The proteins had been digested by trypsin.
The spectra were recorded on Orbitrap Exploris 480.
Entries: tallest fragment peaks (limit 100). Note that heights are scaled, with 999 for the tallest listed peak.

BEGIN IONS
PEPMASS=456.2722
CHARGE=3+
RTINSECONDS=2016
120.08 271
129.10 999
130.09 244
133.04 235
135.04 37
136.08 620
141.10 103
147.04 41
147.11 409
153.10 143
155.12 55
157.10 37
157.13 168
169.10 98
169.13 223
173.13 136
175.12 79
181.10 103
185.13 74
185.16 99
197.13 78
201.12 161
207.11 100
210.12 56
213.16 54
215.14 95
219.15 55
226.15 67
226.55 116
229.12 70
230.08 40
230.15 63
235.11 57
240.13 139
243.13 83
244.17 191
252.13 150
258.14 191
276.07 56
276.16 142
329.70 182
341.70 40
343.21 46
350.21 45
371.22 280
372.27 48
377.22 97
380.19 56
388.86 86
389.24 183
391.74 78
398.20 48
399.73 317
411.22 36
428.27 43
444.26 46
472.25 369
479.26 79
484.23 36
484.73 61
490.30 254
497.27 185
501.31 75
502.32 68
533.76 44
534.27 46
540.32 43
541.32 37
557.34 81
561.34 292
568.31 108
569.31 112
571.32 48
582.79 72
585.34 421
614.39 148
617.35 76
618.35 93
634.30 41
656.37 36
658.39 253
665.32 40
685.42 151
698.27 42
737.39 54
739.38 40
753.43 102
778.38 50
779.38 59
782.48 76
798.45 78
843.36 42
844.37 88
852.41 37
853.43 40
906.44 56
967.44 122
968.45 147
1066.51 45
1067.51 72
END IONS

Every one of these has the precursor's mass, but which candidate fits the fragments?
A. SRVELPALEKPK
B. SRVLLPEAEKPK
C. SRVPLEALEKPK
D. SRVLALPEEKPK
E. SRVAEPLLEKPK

Answer: A
Counting the matched b and y ions gives 13 for A, 6 for B, 10 for C, 5 for D and 8 for E.

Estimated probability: 0.99
Peaks accounted for: 129.10 is y1-18 | 130.09 is y1-17 | 147.11 is y1 | 226.15 is y2-18 | 244.17 is y2 | 341.70 is b6^2 | 343.21 is b3 | 377.22 is b7^2 | 391.74 is y7^2 | 411.22 is ELPA internal | 444.26 is a4 | 472.25 is b4 | 501.31 is y4 | 557.34 is a5 | 568.31 is b5-17 | 585.34 is b5 | 614.39 is y5 | 685.42 is y6 | 753.43 is b7 | 782.48 is y7